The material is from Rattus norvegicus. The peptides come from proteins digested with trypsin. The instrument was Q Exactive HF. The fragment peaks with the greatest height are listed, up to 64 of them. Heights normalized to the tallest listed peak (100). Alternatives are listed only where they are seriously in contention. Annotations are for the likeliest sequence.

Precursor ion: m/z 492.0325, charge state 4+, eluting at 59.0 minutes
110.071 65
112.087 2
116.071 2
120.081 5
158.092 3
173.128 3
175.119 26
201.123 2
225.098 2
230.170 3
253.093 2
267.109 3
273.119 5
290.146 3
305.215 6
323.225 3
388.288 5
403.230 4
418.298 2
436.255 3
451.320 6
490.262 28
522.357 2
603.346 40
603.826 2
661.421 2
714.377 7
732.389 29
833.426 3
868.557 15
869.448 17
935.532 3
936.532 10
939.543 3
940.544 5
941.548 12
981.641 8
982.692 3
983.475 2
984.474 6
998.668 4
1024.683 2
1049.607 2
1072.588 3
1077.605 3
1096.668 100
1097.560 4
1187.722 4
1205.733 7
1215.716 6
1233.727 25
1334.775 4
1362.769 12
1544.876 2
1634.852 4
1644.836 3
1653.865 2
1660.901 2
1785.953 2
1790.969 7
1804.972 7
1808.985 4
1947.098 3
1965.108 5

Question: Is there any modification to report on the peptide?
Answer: Yes, it is modified: a TMTpro tag on the N-terminus and a TMTpro tag on K2.

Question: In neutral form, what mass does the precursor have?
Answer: 1964.101 Da, where the mass equals 4 times (m/z − 1.00728).

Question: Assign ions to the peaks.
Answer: 175.12 is y1; 290.15 is y2; 403.23 is y3; 490.26 is y4; 603.35 is y5; 732.39 is y6; 869.45 is y7; 984.47 is y8; 1097.56 is y9; 436.26 is b1; 868.56 is b2; 981.64 is b3; 1096.67 is b4; 1233.73 is b5; 1362.77 is b6; 158.09 is y1-17; 273.12 is y2-17; 714.38 is y6-18; 1215.72 is b5-18; 1544.88 is b8-18; 1205.73 is a5; 1334.78 is a6; 1965.11 is p; 173.13 is internal LS-28; 201.12 is internal LS; 225.10 is internal DH-28; 253.09 is internal DH; 267.11 is internal HE; 661.42 is internal K(tmtpro)LD; 110.07 is imm(H); 112.09 is imm(R-17); 305.22 is tag ion

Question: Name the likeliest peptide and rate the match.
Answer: {"(tmtpro)-MK(tmtpro)LDHELSLDR": 0.99}

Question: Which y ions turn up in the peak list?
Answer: y1, y2, y3, y4, y5, y6, y7, y8 and y9.

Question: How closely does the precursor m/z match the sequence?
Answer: From the calculated m/z, 492.0325, an error of -0.1 ppm follows.

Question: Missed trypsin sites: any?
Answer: 1 found, after K2.

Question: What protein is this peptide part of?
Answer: Dmx-like 2 (Dmxl2, F1M3W5), residues 444 to 454; number of other genes with the same peptide: 1.